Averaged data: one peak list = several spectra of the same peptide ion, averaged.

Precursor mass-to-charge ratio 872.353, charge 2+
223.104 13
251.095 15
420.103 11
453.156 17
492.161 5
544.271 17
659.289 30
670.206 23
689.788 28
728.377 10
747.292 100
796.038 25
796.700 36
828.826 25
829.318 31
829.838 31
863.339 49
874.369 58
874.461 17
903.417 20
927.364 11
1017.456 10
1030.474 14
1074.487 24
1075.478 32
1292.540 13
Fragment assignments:
  544.27 y4
  659.29 y5 +D
  903.42 y7 +LM
  1017.46 y9 +GG
  1074.49 y10 +G
  689.79 y13^2 +SGC[+57.0215]
  747.29 y14^2 +N[+0.9840]
  828.83 y15^2 +Y
  251.10 b2 +SY
  453.16 b4 +N[+0.9840]S
  670.21 b6 +GC[+57.0215]
  492.16 b5-18
  223.10 a2
  863.34 prec-18^2
  829.32 y15^2+i
ID: SYN[+0.9840]SGC[+57.0215]GGGLMDYAYK (confidence 0.99)
Explained intensity: 61%

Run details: Source organism: Zea mays. The peptide ions were fragmented by CID.